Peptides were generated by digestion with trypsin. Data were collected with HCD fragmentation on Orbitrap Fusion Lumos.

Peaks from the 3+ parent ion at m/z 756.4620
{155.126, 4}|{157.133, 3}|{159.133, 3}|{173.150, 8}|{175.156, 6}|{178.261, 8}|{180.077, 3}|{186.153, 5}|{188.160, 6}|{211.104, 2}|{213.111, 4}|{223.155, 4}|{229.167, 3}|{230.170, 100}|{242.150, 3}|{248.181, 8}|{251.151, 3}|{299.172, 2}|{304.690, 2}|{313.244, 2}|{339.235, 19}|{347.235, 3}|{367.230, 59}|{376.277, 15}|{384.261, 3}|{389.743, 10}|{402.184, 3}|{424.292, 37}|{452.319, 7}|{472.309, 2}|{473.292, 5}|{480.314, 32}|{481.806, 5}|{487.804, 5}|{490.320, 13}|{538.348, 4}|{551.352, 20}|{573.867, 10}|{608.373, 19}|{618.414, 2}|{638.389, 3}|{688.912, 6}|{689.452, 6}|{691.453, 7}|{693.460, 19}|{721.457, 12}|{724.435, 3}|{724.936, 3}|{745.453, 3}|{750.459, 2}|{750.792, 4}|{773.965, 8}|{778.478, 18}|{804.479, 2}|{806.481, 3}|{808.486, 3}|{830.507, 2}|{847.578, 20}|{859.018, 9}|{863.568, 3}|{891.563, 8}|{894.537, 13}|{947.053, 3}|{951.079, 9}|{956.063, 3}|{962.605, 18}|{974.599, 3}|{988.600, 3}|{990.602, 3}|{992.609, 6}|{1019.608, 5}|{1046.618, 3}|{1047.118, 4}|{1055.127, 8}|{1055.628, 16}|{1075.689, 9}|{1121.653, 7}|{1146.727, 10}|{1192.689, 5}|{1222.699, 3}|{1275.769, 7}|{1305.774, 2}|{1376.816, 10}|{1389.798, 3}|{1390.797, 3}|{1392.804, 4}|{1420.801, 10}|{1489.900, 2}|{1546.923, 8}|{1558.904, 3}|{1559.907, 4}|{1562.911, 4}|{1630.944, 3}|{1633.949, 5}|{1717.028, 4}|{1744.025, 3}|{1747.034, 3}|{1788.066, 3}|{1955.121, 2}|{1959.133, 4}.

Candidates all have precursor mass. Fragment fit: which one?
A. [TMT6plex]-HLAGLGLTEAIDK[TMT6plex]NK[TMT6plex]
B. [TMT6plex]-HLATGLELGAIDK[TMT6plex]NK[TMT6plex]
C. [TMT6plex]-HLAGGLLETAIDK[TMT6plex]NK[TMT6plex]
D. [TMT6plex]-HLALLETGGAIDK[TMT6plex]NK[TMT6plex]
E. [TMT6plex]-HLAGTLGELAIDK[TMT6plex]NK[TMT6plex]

Result: A, [TMT6plex]-HLAGLGLTEAIDK[TMT6plex]NK[TMT6plex]. Matched b and y ions per candidate: 38 for A, 23 for B, 32 for C, 22 for D and 25 for E.

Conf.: near certain, 99%
Annotated peaks: cleaved tag at 230.170; int. LAG at 242.150; int. AGLG at 299.172; b4^2+ at 304.690; a1 at 339.235; b1 at 367.230; y1 at 376.277; b6^2+ at 389.743; y3^2+ at 424.292; a2 at 452.319; y2-H2O at 472.309; y2-NH3 at 473.292; b2 at 480.314; y4^2+ at 481.806; b8-H2O^2+ at 487.804; y2 at 490.320; y5^2+ at 538.348; b3 at 551.352; y6^2+ at 573.867; b4 at 608.373; y7^2+ at 638.389; y8^2+ at 688.912; a5 at 693.460; b5 at 721.457; y9^2+ at 745.453; p-H2O^3+ at 750.459; p-NH3^3+ at 750.792; y10^2+ at 773.965; b6 at 778.478; y11^2+ at 830.507; y3 at 847.578; y12^2+ at 859.018; a7 at 863.568; b7 at 891.563; y13^2+ at 894.537; y14^2+ at 951.079; y4 at 962.605; b8-H2O at 974.599; b8 at 992.609; y5 at 1075.689; b9 at 1121.653; y6 at 1146.727; b10 at 1192.689; y7 at 1275.769; b11 at 1305.774; y8 at 1376.816; a12 at 1392.804; b12 at 1420.801; y9 at 1489.900; y10 at 1546.923; y12 at 1717.028; y13 at 1788.066